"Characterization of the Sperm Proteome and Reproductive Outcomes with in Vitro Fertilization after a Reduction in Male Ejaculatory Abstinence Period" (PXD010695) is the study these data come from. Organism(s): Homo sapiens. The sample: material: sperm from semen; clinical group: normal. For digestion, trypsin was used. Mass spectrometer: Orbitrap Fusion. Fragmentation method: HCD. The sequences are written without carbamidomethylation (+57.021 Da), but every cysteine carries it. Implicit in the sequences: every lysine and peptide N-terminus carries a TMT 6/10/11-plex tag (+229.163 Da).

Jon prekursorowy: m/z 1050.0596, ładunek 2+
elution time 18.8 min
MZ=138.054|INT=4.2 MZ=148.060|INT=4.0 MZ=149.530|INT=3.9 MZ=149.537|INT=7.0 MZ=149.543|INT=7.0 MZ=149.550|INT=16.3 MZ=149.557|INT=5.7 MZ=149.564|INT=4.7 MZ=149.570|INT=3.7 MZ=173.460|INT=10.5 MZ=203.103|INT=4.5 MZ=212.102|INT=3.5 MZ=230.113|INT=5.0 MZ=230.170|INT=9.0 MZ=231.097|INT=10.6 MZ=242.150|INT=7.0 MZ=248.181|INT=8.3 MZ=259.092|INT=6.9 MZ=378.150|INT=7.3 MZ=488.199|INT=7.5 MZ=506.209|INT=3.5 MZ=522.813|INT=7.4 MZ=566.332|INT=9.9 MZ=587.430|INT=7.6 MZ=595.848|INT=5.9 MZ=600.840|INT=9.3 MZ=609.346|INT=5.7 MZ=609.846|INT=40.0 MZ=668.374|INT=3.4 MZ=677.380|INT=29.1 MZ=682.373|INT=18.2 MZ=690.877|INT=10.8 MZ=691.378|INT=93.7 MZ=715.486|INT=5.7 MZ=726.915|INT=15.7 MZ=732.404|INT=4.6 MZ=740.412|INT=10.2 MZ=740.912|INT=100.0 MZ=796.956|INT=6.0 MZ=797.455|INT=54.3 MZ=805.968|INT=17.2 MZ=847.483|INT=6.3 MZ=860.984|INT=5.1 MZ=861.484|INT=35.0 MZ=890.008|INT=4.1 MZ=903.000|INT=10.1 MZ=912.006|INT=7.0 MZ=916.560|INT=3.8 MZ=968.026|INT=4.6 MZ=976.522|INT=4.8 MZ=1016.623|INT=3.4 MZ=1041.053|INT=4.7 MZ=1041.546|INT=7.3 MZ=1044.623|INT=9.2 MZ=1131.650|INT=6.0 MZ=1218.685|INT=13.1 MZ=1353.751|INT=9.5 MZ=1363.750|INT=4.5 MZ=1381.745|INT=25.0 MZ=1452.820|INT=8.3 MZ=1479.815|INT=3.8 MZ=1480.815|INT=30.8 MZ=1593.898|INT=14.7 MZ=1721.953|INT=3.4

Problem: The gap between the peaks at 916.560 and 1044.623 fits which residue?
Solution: The distance between the peaks is 128.063, which fits the residue mass of glutamine (Q), 128.059.

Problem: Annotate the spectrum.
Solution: 148.06 y_1, 203.10 int(TE-CO), 212.10 int(QT-H2O), 230.11 int(QT), 230.17 whole tag, 231.10 int(TE), 242.15 int(LQ), 259.09 y_2-H2O, 378.15 y_3, 488.20 y_4-H2O, 506.21 y_4, 566.33 b_7(2+), 587.43 b_1, 600.84 b_8-H2O(2+), 609.85 b_8(2+), 682.37 b_9-H2O(2+), 691.38 b_9(2+), 715.49 b_2, 732.40 b_10-NH3(2+), 740.91 b_10(2+), 797.46 b_11(2+), 861.48 b_12(2+), 903.00 b_13-H2O(2+), 912.01 b_13(2+), 916.56 b_5, 976.52 b_14(2+), 1016.62 a_6, 1041.05 parent-H2O(2+), 1041.55 parent-NH3(2+), 1044.62 b_6, 1131.65 b_7, 1218.69 b_8, 1353.75 a_9, 1381.75 b_9, 1452.82 a_10, 1480.82 b_10, 1593.90 b_11, 1721.95 b_12

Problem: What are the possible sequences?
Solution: KQGGSQSSYVLQTEE
Confidence: 99%